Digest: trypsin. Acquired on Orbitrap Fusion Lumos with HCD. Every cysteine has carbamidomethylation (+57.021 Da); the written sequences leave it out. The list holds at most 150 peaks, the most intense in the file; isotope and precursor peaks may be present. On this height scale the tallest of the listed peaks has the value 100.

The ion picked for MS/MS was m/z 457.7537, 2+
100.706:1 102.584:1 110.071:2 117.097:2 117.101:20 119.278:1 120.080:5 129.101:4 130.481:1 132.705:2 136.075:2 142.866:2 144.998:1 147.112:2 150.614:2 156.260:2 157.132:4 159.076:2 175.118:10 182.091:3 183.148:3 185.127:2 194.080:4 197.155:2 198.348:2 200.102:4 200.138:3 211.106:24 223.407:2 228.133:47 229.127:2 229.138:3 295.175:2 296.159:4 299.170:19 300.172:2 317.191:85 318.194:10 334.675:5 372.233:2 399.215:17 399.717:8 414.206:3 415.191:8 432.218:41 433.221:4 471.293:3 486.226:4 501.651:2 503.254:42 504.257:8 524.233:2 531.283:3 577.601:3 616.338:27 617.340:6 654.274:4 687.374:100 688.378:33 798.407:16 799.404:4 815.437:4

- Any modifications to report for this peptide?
  No modification to report.

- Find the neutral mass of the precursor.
  913.493 Da, where the mass equals 2 times (m/z − 1.00728).

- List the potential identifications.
  - VQALADAAR 0.99

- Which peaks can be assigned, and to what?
  175.12 [y1]; 317.19 [y3]; 432.22 [y4]; 503.25 [y5]; 616.34 [y6]; 687.37 [y7]; 815.44 [y8]; 228.13 [b2]; 299.17 [b3]; 229.13 [y2-NH3]; 414.21 [y4-H2O]; 415.19 [y4-NH3]; 486.23 [y5-NH3]; 798.41 [y8-NH3]; 399.22 [y8-H2O²⁺]; 211.11 [b2-NH3]; 200.14 [a2]; 157.13 [internal-AL-CO]; 185.13 [internal-AL]; 200.10 [internal-QA]; 229.14 [b2 M+1]; 300.17 [b3 M+1]; 318.19 [y3 M+1]; 399.72 [y8-H2O²⁺ M+1]; 433.22 [y4 M+1]; 504.26 [y5 M+1]; 617.34 [y6 M+1]; 688.38 [y7 M+1]; 799.40 [y8-NH3 M+1]

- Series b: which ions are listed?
  b2 and b3.

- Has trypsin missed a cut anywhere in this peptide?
  None.